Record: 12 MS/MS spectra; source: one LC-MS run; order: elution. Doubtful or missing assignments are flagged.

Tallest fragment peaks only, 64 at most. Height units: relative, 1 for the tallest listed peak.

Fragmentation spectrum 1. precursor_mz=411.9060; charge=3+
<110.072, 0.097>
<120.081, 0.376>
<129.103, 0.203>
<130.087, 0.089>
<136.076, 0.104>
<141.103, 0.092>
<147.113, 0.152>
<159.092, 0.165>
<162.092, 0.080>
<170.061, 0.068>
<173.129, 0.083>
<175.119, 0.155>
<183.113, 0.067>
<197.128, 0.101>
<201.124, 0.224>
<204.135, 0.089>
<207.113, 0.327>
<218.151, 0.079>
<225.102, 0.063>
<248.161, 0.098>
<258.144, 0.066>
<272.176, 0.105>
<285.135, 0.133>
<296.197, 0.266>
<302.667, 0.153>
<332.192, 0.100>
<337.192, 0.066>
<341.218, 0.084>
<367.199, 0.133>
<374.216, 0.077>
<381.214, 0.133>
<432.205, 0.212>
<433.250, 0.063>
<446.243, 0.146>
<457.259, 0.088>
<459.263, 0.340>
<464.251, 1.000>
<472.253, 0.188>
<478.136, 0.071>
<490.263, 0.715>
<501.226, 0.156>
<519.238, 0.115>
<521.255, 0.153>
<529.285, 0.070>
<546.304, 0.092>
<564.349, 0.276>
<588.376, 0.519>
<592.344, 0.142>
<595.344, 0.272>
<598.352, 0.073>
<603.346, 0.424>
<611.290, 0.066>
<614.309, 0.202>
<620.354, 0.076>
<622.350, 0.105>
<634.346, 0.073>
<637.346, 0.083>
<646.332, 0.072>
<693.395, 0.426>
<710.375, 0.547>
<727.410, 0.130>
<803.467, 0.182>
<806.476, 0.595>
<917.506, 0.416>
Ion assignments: y1 +K 147.113; y2 +G 204.135; y3 +Y 367.199; y4 +P 464.251; y5 +K 592.344; y6 +T 693.395; y7 +L 806.476; y1-H2O 129.103; y1-NH3 130.087; y4-H2O 446.243; y8-NH3 917.506; y8-NH3(2+) 459.263; a2 272.176; internal TKPY 490.263; Imm-Y 136.076; Imm-W 159.092
Best hit: LWQLTKPYGK [0.99]
Explained intensity: 40%; Backbone bonds with an ion: 7 of 9

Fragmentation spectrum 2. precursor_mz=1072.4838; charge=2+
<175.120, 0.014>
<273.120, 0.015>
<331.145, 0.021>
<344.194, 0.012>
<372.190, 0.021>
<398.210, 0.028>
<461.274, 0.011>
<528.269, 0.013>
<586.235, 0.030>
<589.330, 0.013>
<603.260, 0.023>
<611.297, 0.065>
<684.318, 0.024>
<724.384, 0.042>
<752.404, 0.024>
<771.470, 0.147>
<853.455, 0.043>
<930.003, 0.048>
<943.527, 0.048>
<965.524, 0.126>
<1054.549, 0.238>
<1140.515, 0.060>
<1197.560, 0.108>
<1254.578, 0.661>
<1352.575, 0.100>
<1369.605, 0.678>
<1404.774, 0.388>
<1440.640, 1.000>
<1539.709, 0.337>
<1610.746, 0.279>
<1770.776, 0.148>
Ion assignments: -
Best hit: unknown

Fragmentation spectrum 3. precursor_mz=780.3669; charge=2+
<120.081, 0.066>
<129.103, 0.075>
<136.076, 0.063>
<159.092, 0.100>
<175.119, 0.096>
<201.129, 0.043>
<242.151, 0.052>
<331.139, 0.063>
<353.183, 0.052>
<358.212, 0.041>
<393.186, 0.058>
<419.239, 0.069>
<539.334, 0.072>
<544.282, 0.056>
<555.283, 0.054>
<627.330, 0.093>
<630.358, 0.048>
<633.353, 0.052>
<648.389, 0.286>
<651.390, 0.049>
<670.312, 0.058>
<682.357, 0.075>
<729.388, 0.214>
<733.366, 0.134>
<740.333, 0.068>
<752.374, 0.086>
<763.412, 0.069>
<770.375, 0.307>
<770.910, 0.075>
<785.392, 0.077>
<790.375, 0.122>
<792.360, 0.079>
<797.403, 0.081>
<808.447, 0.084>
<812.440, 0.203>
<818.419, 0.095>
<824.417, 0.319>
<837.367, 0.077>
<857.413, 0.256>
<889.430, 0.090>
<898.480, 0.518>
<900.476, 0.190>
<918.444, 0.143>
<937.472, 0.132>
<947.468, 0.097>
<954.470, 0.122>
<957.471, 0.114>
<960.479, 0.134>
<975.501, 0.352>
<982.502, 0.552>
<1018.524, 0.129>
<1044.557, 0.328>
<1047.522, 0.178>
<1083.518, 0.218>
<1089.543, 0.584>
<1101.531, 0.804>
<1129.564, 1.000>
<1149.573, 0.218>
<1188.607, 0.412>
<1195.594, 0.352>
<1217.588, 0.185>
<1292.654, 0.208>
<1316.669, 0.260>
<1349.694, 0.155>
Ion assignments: y4 544.282; y6 +PE 770.375; y7 +S 857.413; y9 +PF 1101.531; b3 +SGW 331.139; y1-H2O 129.103; y6-H2O 752.374; y9-H2O 1083.518; Imm-F 120.081; Imm-Y 136.076; Imm-W 159.092
Best hit: SGWQPFSPEYAYK [0.75] / another sequence or form [0.25]

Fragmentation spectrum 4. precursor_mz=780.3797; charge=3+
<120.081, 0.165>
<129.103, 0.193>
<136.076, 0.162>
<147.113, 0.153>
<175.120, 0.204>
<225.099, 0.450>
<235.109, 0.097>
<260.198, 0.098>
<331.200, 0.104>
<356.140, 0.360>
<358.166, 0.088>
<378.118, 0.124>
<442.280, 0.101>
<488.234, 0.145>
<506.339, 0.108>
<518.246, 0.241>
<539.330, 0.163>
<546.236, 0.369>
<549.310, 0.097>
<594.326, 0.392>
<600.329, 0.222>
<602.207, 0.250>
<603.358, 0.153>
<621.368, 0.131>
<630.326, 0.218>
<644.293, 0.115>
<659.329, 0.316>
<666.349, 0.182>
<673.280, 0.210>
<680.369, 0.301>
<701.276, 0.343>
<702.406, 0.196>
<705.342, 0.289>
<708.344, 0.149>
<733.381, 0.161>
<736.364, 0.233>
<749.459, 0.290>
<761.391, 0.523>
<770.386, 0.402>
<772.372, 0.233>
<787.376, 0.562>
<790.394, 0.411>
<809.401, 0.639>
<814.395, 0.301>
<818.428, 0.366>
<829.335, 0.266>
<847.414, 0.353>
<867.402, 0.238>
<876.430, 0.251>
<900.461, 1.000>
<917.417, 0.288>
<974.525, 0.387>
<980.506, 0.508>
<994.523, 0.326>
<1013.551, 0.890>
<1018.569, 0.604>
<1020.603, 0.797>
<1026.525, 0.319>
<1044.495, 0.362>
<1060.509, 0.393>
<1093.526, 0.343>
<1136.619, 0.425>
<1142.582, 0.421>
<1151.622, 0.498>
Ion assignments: -
Best hit: no peptide assigned

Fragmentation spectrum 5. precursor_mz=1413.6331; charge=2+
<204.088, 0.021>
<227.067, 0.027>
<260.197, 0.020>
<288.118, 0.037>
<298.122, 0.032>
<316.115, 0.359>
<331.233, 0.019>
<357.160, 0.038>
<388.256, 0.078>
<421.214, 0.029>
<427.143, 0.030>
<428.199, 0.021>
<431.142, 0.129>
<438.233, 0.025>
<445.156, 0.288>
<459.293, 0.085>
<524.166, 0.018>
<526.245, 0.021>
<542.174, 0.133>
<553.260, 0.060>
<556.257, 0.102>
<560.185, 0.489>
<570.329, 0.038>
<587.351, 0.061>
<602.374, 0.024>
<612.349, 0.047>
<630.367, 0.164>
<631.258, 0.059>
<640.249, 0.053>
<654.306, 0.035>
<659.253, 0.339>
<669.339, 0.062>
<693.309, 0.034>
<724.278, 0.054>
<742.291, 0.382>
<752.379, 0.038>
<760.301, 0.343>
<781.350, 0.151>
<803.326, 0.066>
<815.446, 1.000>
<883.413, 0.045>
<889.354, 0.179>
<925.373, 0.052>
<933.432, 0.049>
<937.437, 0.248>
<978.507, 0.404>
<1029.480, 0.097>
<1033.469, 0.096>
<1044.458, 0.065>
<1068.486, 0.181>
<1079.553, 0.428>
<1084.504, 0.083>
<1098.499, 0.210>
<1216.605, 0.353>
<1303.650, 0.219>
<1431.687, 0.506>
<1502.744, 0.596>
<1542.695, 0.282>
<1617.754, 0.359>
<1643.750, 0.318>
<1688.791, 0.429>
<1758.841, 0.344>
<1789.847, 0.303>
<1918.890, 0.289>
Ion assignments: -
Best hit: no reliable match

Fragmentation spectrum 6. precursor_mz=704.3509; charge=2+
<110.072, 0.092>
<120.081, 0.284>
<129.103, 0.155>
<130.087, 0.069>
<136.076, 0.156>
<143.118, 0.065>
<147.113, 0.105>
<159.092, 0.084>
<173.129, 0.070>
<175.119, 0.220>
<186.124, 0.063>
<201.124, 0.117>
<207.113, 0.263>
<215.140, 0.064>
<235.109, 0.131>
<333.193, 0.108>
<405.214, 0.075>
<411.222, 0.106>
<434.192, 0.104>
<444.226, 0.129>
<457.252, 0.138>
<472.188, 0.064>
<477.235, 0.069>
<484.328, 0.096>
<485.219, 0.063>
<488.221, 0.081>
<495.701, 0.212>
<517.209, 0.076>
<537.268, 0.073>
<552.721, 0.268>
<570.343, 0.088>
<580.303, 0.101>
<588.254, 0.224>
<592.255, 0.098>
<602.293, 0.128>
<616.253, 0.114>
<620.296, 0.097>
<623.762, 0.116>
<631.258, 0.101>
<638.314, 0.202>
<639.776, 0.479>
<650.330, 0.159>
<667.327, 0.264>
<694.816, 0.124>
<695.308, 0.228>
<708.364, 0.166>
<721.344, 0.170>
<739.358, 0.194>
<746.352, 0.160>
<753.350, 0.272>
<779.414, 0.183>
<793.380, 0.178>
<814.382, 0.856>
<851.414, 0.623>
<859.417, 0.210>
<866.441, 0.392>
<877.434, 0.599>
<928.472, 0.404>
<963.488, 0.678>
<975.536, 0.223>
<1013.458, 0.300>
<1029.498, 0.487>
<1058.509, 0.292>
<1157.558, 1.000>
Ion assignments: -
Best hit: unassigned

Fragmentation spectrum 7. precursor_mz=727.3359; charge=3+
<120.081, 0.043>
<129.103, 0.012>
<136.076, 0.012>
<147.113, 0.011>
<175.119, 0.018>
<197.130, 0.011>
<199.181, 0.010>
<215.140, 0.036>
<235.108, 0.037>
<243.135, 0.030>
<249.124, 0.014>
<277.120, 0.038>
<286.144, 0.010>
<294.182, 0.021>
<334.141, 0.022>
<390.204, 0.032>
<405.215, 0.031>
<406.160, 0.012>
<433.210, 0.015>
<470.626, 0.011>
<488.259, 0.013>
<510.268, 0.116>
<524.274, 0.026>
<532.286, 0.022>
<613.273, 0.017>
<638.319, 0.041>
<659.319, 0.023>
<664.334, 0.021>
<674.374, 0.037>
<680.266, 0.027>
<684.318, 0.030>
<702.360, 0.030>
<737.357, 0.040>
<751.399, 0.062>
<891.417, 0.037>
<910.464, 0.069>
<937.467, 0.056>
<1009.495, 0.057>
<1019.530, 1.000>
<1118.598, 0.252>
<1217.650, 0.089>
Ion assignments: -
Best hit: unassigned

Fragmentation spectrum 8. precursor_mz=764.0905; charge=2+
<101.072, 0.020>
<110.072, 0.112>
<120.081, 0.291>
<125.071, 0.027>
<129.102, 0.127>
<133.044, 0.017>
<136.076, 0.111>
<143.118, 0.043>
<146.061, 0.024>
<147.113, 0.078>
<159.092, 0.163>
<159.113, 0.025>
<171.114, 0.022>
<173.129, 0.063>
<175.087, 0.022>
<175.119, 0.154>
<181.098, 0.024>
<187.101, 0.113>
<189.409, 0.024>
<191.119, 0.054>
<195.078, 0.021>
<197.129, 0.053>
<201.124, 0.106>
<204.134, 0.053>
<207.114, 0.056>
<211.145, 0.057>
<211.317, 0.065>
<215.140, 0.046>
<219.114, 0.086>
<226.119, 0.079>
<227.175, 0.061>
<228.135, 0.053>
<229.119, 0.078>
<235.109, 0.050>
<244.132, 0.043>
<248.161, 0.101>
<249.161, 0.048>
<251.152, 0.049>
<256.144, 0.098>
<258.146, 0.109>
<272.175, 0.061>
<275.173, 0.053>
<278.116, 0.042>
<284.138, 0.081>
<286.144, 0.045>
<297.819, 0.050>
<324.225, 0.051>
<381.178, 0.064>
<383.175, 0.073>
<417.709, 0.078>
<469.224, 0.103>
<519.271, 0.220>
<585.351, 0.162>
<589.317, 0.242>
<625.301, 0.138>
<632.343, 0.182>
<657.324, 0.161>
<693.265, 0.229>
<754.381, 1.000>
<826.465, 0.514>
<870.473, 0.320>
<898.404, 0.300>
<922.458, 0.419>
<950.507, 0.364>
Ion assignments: -
Best hit: unidentified

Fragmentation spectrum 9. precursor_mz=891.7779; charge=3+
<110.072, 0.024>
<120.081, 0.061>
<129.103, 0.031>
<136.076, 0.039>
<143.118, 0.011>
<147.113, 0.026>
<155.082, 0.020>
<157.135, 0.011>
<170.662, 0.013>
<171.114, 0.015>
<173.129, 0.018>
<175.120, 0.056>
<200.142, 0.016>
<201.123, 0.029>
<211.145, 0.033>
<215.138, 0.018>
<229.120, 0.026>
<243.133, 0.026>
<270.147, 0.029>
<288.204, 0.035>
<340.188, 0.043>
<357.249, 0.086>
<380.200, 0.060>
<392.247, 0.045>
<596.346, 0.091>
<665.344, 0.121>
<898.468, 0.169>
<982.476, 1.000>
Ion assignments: -
Best hit: no reliable match

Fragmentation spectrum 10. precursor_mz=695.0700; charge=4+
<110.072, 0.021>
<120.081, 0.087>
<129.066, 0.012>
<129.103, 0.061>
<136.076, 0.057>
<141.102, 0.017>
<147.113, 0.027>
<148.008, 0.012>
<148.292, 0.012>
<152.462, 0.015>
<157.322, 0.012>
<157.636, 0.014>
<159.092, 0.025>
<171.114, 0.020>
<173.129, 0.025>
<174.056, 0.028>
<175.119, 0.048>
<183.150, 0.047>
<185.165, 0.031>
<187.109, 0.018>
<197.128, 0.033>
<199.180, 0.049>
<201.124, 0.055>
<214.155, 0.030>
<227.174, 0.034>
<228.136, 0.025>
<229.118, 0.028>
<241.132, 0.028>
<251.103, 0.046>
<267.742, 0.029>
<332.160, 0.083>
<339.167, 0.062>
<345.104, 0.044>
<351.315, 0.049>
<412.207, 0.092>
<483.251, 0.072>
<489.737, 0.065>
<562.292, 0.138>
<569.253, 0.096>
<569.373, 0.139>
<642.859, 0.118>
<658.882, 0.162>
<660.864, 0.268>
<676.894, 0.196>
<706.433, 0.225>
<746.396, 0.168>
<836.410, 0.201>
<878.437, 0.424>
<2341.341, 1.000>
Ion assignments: -
Best hit: unassigned

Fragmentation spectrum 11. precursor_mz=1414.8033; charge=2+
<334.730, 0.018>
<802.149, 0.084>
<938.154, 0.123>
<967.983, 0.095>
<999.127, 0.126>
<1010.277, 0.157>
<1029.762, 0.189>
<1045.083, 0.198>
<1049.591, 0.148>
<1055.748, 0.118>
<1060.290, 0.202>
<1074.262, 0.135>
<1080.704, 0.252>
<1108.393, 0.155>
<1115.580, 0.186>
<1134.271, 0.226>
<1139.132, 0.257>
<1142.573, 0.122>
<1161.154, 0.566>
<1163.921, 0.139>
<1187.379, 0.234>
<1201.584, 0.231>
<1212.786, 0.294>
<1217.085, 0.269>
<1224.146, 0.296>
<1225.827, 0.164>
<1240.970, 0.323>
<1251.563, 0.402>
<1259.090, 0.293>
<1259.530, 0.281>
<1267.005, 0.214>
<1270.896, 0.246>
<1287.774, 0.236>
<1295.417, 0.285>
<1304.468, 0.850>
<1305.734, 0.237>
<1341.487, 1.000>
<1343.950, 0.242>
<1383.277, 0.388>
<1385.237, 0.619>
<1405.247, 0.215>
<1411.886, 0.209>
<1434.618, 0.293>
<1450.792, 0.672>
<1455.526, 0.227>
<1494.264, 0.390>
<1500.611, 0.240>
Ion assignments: -
Best hit: none found

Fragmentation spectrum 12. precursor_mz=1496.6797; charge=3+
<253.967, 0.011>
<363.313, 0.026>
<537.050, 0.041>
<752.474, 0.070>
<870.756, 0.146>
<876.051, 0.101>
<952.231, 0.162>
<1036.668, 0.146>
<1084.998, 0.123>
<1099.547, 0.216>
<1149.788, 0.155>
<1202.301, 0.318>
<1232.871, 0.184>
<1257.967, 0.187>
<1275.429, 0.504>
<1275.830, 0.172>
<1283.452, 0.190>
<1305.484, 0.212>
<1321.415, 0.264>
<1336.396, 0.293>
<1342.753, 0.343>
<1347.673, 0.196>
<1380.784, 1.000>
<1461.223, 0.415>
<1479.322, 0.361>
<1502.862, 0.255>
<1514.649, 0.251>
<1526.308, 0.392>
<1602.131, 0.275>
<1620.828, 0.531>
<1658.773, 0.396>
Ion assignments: -
Best hit: no reliable match

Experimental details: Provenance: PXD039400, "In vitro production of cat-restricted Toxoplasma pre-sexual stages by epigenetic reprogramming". The study covers Homo sapiens and Toxoplasma gondii RH. Sample details: strain: RH AP2XII-1 mAID / AP2XI-2 mAID; material: infected human foreskin fibroblast cells; genotype: AP2XII-1 and AP2XI-2 conditional double knockdown (auxin-inducible degron); treatment: indole-3-acetic acid (AP2 depletion); time: 48 h; medium: DMEM with 10% fetal bovine serum. Digestion protease: trypsin. Source instrument: Q Exactive HF.